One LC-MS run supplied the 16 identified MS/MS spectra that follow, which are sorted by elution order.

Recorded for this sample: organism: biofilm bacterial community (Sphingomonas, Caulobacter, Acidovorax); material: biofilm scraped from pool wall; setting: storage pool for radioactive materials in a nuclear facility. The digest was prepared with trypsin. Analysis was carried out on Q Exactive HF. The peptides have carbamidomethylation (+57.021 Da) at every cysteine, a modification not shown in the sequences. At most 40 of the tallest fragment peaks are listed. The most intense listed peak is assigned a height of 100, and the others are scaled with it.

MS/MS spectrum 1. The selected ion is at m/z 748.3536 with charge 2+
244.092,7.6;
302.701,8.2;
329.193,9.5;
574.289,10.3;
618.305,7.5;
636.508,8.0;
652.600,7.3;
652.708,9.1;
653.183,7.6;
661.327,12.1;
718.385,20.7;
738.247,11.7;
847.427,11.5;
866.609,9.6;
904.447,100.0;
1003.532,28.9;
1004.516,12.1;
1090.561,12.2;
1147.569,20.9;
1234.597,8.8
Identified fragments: 329.193 y3, 718.385 y7, 847.427 y8, 904.447 y9, 1147.569 y12, 574.289 y12++, 1234.597 y13, 661.327 y14++, 244.092 b3-H2O
Best match: SSSSGSVGESSSKGPR
Certainty: 0.99
Competing matches: n/a
Monoisotopic mass: 1494.6910 Da | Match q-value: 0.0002 | Residues the ladder does not order: G5-V7, S10-K13, G14-R16

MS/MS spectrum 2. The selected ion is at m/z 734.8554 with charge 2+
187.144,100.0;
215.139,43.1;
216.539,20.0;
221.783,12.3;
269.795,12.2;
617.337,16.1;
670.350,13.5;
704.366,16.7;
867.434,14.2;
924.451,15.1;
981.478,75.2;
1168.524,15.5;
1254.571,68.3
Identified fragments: 617.337 y6, 704.366 y7, 867.434 y8, 924.451 y9, 981.478 y10, 1254.571 y13, 215.139 b2, 187.144 a2
Best match: TLSGEGGYSTGQGVR
Certainty: 0.90
Competing matches: n/a
Monoisotopic mass: 1467.6954 Da | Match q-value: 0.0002 | Residues the ladder does not order: T1-L2, S3-E5, T10-R15

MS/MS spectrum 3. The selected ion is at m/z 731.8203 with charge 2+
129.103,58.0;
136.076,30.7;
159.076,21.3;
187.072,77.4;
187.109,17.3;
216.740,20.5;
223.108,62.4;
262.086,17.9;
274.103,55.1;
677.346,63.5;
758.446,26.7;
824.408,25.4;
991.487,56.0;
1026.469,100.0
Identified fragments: 677.346 y7, 824.408 y8, 1026.469 y10, 187.072 b2, 274.103 b3, 129.103 y1-H2O, 159.076 a2, 136.076 Y immonium
Best match: GESYSDFGETATAK
Certainty: 0.90
Competing matches: n/a
Monoisotopic mass: 1461.6260 Da | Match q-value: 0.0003 | Residues the ladder does not order: G1-E2, S5-D6, G8-K14

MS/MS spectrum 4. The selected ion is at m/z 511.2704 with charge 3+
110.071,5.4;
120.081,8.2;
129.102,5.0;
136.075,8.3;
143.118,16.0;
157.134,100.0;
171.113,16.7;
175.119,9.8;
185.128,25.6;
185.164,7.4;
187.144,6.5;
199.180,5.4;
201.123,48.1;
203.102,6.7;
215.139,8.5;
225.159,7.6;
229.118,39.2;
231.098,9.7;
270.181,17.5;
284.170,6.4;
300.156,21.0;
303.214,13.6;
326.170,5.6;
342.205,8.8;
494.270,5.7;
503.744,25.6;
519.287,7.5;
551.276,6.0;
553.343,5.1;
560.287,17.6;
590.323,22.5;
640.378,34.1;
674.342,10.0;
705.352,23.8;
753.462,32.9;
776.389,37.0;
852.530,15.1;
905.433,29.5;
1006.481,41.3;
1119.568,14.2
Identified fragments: 175.119 y1, 303.214 y2, 519.287 y4, 590.323 y5, 705.352 y6, 776.389 y7, 905.433 y8, 1006.481 y9, 503.744 y9++, 1119.568 y10, 560.287 y10++, 674.342 y12++, 185.128 b2, 300.156 b3, 551.276 y10-H2O++, 157.134 a2, 187.144 LT-CO internal, 201.123 ID-CO internal, 203.102 TE-CO internal, 215.139 LT internal, 229.118 ID internal, 231.098 TE internal, 342.205 IDI internal
Best match: AIDILTEADASEKR
Certainty: 0.99
Competing matches: n/a
Monoisotopic mass: 1530.7890 Da | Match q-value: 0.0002 | Residues the ladder does not order: A1-I2, S11-E12
Probable co-eluting peptide: GLVLSGVLHK [z=2] - 171.113 b2, 270.181 b3, 284.170 y2, 553.343 y5, 640.378 y6, 753.462 y7, 852.530 y8

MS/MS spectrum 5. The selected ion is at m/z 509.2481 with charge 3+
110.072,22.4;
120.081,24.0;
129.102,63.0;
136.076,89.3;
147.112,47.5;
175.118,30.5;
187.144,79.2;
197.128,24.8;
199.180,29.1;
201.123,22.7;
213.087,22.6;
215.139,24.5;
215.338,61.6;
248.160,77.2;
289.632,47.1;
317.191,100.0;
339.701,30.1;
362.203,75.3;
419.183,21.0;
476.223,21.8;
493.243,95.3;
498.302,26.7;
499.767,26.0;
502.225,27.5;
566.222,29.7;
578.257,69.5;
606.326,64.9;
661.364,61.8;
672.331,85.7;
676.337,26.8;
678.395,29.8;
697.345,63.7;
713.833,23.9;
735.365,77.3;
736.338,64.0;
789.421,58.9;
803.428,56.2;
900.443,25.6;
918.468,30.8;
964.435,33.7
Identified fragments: 175.118 y1, 419.183 y3, 566.222 y4, 736.338 y6, 964.435 y8, 713.833 y12++, 476.223 y12+++, 197.128 b2, 502.225 y4-CH4SO, 672.331 y6-CH4SO, 900.443 y8-CH4SO, 110.072 H immonium
Best match: VPDLHDIGLM[Oxidation]EDR
Certainty: 0.90
Competing matches: n/a
Monoisotopic mass: 1524.7242 Da | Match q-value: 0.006 | Residues the ladder does not order: D3-H5, D6-I7, G8-L9, E11-D12

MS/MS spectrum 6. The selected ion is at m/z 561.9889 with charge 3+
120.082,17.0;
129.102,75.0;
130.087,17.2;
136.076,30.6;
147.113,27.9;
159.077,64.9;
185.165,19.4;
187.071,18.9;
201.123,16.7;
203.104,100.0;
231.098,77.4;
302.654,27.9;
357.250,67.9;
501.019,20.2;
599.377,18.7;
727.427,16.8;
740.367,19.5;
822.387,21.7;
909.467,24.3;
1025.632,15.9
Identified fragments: 147.113 y1, 357.250 y3, 599.377 y5, 1025.632 y9, 231.098 b2, 129.102 y1-H2O, 130.087 y1-NH3, 203.104 a2
Best match: TEVSNKAELLLEPLK
Certainty: 0.90
Competing matches: n/a
Monoisotopic mass: 1682.9455 Da | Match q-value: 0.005 | Residues the ladder does not order: T1-E2, V3-K6, A7-L10, L11-E12, P13-L14

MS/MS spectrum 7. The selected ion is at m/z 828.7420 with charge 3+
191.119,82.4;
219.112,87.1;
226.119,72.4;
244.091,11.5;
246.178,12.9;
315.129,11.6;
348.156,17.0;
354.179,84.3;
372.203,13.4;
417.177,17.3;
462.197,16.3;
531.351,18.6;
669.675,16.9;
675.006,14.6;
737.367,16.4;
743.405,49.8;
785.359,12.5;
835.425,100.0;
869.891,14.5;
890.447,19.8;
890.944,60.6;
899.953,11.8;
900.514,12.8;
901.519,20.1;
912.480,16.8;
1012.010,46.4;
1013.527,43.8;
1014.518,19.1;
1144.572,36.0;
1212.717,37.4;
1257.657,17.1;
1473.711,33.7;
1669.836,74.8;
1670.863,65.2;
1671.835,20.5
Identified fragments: 246.178 y2, 531.351 y5, 912.480 y8, 1013.527 y9, 1144.572 y10, 1257.657 y11, 1473.711 y13, 737.367 y13++, 1669.836 y15, 835.425 y15++, 1012.010 y18++, 219.112 b2, 348.156 b3, 462.197 b4, 890.447 y16-H2O++, 890.944 y16-NH3++, 191.119 a2, 226.119 PQ internal, 244.091 EN internal, 315.129 AEN internal, 354.179 PQQ internal
Best match: FAENPQQPVSELMTHEDLATVK
Certainty: 0.99
Competing matches: n/a
Monoisotopic mass: 2483.2002 Da | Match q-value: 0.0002 | Residues the ladder does not order: F1-A2, P5-Q7, P8-V9, S10-E11, H15-D17, L18-T20, V21-K22

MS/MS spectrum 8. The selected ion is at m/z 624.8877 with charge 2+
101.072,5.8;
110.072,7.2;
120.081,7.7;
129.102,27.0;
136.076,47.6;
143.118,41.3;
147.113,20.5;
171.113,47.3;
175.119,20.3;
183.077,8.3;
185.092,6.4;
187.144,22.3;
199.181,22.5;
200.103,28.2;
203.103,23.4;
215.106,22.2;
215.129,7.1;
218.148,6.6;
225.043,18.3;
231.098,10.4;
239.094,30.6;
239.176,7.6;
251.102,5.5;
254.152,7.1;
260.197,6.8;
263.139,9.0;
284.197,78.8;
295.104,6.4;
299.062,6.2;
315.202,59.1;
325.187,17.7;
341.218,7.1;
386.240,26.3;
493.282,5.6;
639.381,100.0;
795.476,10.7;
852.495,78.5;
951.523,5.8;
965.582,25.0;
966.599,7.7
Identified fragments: 147.113 y1, 218.148 y2, 315.202 y3, 386.240 y4, 639.381 y7, 795.476 y9, 852.495 y10, 965.582 y11, 171.113 b2, 284.197 b3, 129.102 y1-H2O, 143.118 a2, 254.152 GVP internal, 325.187 PGVA internal, 341.218 LLGG internal
Best match: GILLGGVPGVAPAK
Certainty: 0.99
Competing matches: n/a
Monoisotopic mass: 1247.7602 Da | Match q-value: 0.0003 | Residues the ladder does not order: G1-I2, G6-V7, P8-V10

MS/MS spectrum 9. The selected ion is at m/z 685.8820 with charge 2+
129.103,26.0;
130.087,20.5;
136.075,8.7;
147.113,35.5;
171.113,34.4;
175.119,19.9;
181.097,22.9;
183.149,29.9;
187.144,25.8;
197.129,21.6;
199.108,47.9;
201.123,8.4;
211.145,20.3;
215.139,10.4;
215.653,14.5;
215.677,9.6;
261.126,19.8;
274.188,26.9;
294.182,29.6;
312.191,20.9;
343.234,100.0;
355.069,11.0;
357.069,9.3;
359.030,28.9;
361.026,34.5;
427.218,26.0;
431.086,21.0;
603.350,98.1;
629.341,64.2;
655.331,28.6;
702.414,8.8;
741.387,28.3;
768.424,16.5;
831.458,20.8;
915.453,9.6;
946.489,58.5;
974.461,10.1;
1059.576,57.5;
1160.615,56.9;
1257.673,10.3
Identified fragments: 147.113 y1, 343.234 y3, 603.350 y5, 702.414 y6, 831.458 y7, 946.489 y8, 1059.576 y9, 1160.615 y10, 1257.673 y11, 629.341 y11++, 211.145 b2, 312.191 b3, 129.103 y1-H2O, 130.087 y1-NH3, 294.182 b3-H2O, 183.149 a2, 171.113 PT-CO internal, 181.097 PT-H2O internal, 187.144 TL-CO internal, 197.129 VP internal, 199.108 PT internal, 215.139 TL internal, 261.126 PY internal, 427.218 PTLD internal, 655.331 PTLDEV internal, 136.075 Y immonium
Best match: IPTLDEVPYPVK
Certainty: 0.99
Competing matches: n/a
Monoisotopic mass: 1369.7493 Da | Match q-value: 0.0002 | Residues the ladder does not order: P8-Y9, P10-V11

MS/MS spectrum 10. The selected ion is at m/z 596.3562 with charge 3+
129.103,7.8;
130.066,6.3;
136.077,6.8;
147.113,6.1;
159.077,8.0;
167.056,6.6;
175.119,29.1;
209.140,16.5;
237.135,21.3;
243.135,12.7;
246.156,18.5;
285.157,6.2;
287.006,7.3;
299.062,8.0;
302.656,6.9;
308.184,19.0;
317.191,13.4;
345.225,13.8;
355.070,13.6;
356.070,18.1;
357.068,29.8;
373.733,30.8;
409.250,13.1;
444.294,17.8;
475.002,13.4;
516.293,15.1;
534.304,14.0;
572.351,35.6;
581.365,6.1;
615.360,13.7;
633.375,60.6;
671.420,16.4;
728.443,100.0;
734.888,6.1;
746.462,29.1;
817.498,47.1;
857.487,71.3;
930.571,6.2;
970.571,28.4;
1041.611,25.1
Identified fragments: 175.119 y1, 246.156 y2, 345.225 y3, 444.294 y4, 572.351 y5, 671.420 y6, 728.443 y7, 857.487 y8, 970.571 y9, 1041.611 y10, 237.135 b2, 534.304 b5, 633.375 b6, 317.191 b6++, 746.462 b7, 373.733 b7++, 817.498 b8, 409.250 b8++, 930.571 b9, 516.293 b5-H2O, 615.360 b6-H2O, 308.184 b6-H2O++, 209.140 a2, 243.135 LE internal, 285.157 GVQ internal, 581.365 PVTVLA internal
Best match: HVPVTVLALEGVQVVAR
Certainty: 0.99
Competing matches: n/a
Monoisotopic mass: 1786.0465 Da | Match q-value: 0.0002 | Residues the ladder does not order: H1-V2, P3-T5

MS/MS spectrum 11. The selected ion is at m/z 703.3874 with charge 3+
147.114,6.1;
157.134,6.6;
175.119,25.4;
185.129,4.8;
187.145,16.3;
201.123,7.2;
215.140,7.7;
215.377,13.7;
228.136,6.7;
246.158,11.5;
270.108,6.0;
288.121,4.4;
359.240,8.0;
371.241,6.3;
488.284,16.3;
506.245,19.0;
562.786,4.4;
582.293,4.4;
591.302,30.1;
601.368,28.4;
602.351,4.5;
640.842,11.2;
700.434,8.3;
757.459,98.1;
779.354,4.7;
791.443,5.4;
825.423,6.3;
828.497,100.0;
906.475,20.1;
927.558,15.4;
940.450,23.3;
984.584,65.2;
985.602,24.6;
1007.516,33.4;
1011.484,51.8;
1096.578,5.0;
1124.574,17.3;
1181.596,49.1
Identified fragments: 175.119 y1, 246.158 y2, 359.240 y3, 488.284 y4, 601.368 y5, 700.434 y6, 757.459 y7, 828.497 y8, 927.558 y9, 984.584 y10, 215.140 b2, 371.241 b3, 825.423 b8, 940.450 b9, 1011.484 b10, 506.245 b10++, 1124.574 b11, 562.786 b11++, 1181.596 b12, 591.302 b12++, 640.842 b13++, 582.293 b12-H2O++, 187.145 a2, 1096.578 a11, 157.134 AL-CO internal, 185.129 AL internal, 228.136 GVA internal
Best match: TIRPGANDDALGVAGVLELAR
Certainty: 0.99
Competing matches: n/a
Monoisotopic mass: 2107.1386 Da | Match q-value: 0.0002 | Residues the ladder does not order: T1-I2, P4-D8

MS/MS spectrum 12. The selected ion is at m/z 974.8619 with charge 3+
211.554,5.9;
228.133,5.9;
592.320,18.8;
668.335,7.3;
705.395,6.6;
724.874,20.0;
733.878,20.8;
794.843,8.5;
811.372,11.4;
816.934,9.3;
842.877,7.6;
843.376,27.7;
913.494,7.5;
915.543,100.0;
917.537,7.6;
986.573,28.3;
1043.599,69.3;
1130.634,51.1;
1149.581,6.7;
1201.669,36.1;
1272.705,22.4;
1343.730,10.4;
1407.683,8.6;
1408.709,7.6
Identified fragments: 592.320 y5, 705.395 y6, 915.543 y8, 986.573 y9, 1043.599 y10, 1130.634 y11, 1201.669 y12, 1272.705 y13, 1343.730 y14, 733.878 b15++, 724.874 b15-H2O++, 816.934 b17-H2O++, 228.133 GGI internal
Best match: ILHSGVGGITESDVTLAAASGAPIIGFNVR
Certainty: 0.90
Competing matches: n/a
Monoisotopic mass: 2921.5611 Da | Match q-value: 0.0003 | Residues the ladder does not order: I1-T15, P23-I24, G26-R30

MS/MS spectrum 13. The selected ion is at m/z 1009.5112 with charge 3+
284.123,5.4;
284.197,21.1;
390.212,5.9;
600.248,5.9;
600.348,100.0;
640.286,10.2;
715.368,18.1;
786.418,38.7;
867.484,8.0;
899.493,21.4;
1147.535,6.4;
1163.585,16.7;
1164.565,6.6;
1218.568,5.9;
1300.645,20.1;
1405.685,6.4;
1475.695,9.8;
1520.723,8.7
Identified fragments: 390.212 y3, 600.348 y5, 715.368 y6, 786.418 y7, 899.493 y8, 1300.645 y12, 1520.723 y14, 284.197 b3, 867.484 b9, 284.123 ADP internal
Best match: GLLIAQDGVPLNEADGYGDTQIADPLNTR
Certainty: 0.90
Competing matches: n/a
Monoisotopic mass: 3025.4993 Da | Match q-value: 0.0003 | Residues the ladder does not order: G1-L3, I4-V9, P10-D15, G16-Y17, G18-Q21, P25-L26, N27-R29

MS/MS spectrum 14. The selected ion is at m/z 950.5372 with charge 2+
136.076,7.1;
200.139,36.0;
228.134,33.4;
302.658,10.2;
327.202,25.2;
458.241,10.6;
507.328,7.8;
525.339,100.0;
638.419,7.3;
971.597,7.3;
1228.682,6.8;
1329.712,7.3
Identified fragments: 525.339 y5, 638.419 y6, 971.597 y9, 1228.682 y12, 228.134 b2, 327.202 b3, 458.241 b4, 200.139 a2, 136.076 Y immonium
Best match: NIVMLTADAYGILPPIAK
Certainty: 0.90
Competing matches: n/a
Monoisotopic mass: 1899.0540 Da | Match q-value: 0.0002 | Residues the ladder does not order: N1-I2, L5-T6, A7-A9, Y10-I12, P14-K18

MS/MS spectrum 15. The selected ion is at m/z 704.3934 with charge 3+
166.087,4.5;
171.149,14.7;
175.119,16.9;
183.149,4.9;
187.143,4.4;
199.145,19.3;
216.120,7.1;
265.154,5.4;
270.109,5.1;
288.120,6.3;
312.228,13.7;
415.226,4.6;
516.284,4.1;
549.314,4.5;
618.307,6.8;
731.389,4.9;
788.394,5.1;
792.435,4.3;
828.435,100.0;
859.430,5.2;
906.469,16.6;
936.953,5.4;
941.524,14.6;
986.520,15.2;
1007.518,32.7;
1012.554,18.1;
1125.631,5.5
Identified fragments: 175.119 y1, 618.307 y4, 731.389 y5, 828.435 y6, 941.524 y7, 1012.554 y8, 1125.631 y9, 199.145 b2, 312.228 b3, 986.520 b11, 171.149 a2
Best match: VVIVGGFDAGAIAIPLEWQR
Certainty: 0.90
Competing matches: n/a
Monoisotopic mass: 2110.1575 Da | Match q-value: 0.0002 | Residues the ladder does not order: V4-A11, E17-Q19

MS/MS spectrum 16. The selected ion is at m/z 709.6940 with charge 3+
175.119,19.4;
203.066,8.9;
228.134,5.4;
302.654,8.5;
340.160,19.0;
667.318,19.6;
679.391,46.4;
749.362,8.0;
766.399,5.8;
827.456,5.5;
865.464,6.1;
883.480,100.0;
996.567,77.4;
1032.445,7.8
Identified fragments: 175.119 y1, 679.391 y5, 883.480 y7, 996.567 y8, 203.066 b2, 1032.445 b9, 228.134 QV internal, 340.160 PNQ internal, 667.318 PNQVNN internal
Best match: SDYPNQVNNVIGFPFIFR
Certainty: 0.90
Competing matches: n/a
Monoisotopic mass: 2126.0585 Da | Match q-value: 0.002 | Residues the ladder does not order: S1-D2, Y3-N9, G12-F13, P14-F17